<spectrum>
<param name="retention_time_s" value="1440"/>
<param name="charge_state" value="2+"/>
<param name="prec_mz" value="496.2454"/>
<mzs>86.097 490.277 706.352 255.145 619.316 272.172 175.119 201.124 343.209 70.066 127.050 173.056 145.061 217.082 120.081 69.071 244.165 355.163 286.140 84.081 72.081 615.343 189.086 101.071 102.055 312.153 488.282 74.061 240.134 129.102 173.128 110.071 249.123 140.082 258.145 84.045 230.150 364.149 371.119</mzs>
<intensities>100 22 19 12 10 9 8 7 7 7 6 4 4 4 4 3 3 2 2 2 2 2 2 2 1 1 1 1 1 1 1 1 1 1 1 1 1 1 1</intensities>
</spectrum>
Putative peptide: GDISEFAPR [0.99]
Elemental formula: C43H66N12O15 | Theoretical neutral mass: 990.4771 Da | Mass error: -0.8 ppm | Explained intensity: 88% | Bond coverage: 7 of 8 | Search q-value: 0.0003 | Measured neutral mass: 990.476 Da | Residues whose order the peaks leave open: G1-D2
Explained peaks: imm(P) 70.07; imm(E-H2O) 84.05; imm(L/I) 86.10; imm(E) 102.06; imm(F) 120.08; a2+ 145.06; b2+ 173.06; IS-CO internal 173.13; y1+ 175.12; SE-CO internal 189.09; IS internal 201.12; SE internal 217.08; y2-NH3+ 255.15; a3+ 258.15; y2+ 272.17; b3+ 286.14; y3+ 343.21; b4-H2O+ 355.16; SEF internal 364.15; y4+ 490.28; y5+ 619.32; y6+ 706.35

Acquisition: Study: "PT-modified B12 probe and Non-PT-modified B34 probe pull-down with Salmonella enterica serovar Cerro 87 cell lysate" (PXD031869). The sample comes from Salmonella enterica subsp. enterica serovar Cerro. Streptavidin bead pull-down with biotinylated DNA probes, SDS-PAGE, in-gel trypsin digestion, Strata X desalting, nano-LC C18 (44 min gradient), Q Exactive HCD MS/MS, Mascot search. The proteins had been digested by trypsin. The mass spectrometer used for acquisition was Q Exactive.